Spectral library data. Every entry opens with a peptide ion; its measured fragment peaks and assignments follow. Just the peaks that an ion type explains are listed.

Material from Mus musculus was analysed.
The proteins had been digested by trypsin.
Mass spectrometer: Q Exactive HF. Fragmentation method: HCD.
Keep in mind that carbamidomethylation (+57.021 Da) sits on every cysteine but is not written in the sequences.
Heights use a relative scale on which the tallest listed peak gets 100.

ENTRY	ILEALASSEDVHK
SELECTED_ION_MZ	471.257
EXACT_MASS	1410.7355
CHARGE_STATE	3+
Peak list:
110.072;64 "H immonium"
129.103;100 "y1-H2O"
130.087;32 "y1-NH3"
147.113;31 "y1"
199.181;56 "a2"
227.176;20 "b2"
266.161;27 "y2-H2O"
284.172;45 "y2"
296.161;16 "internal LEA-H2O"
314.172;38 "internal LEA"
383.240;16 "y3"
427.256;10 "b4"
498.268;11 "y4"
627.311;11 "y5"
714.343;19 "y6"
783.363;9 "y7-H2O"
801.376;35 "y7"
872.411;35 "y8"
How sure: 0.90

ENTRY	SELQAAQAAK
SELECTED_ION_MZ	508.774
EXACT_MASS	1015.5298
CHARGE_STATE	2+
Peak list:
129.103;93 "y1-H2O"
130.087;28 "y1-NH3"
147.113;39 "y1"
189.087;100 "a2"
217.082;93 "b2"
218.150;40 "y2"
271.140;39 "internal QAA"
289.187;35 "y3"
342.178;24 "internal AAQA"
400.220;13 "y4-NH3"
417.246;14 "y4"
488.283;31 "y5"
559.321;73 "y6"
670.352;34 "y7-NH3"
687.379;26 "y7"
800.464;27 "y8"
How sure: 0.99

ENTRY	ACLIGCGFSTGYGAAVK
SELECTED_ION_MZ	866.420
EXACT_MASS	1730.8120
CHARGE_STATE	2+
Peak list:
120.081;9 "F immonium"
129.103;11 "y1-H2O"
130.087;7 "y1-NH3"
133.043;9 "C(cam) immonium"
136.076;8 "Y immonium"
147.113;10 "y1"
199.181;8 "internal LI-CO"
200.103;4 "internal GAA"
204.080;9 "a2"
218.060;3 "internal GC"
227.176;3 "internal LI"
232.075;100 "b2"
246.127;6 "internal CL-CO"
246.182;8 "y2"
274.122;7 "internal CL"
317.218;9 "y3"
331.144;4 "internal IGC"
345.159;59 "b3"
365.128;3 "internal CGF"
388.256;5 "y4"
422.149;3 "internal GCGF"
430.248;4 "a4"
445.278;17 "y5"
458.244;3 "b4"
608.341;7 "y6"
665.364;14 "y7"
766.411;12 "y8"
853.441;19 "y9"
1000.508;5 "y10"
1057.531;13 "y11"
1217.564;8 "y12"
1274.585;33 "y13"
1387.668;8 "y14"
1500.754;3 "y15"
How sure: 0.99

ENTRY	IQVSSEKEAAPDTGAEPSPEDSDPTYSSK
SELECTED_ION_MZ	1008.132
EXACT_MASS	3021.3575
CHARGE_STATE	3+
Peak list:
129.103;17 "y1-H2O"
147.113;10 "y1"
157.097;20 "internal PS-CO"
159.077;8 "internal TG"
167.082;7 "internal PS-H2O"
185.093;24 "internal PS"
199.108;17 "internal PT"
213.087;15 "internal PD"
225.124;17 "b2-NH3"
227.103;12 "internal EP"
234.145;9 "y2"
242.150;74 "b2"
296.125;10 "internal PDT-H2O"
314.135;21 "internal PDT"
321.177;35 "y3"
341.218;21 "b3"
342.130;15 "internal PED"
359.156;9 "internal TGAE"
371.157;7 "internal PDTG"
400.220;10 "internal KEAA"
428.250;8 "b4"
442.194;15 "internal PDTGA"
484.242;16 "y4"
544.190;32 "internal PEDSD"
571.237;31 "internal PDTGAE"
613.264;10 "y11++"
613.766;15 "y11++ 13C"
682.342;100 "y6"
797.370;8 "y7"
883.450;9 "b8-H2O"
884.400;18 "y8"
972.501;14 "b9"
973.500;15 "b9 13C"
999.426;16 "y9"
1043.538;18 "b10"
1225.528;36 "y11"
1409.615;28 "y13"
1410.615;40 "y13 13C"
How sure: 0.99

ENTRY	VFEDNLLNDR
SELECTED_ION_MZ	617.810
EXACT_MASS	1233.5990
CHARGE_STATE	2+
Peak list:
120.081;100 "F immonium"
158.093;10 "y1-NH3"
175.119;53 "y1"
219.150;36 "a2"
247.144;5 "b2"
404.189;11 "y3"
517.274;14 "y4"
630.356;5 "y5"
744.402;19 "y6"
859.430;17 "y7"
970.463;6 "y8-H2O"
988.472;20 "y8"
How sure: 0.99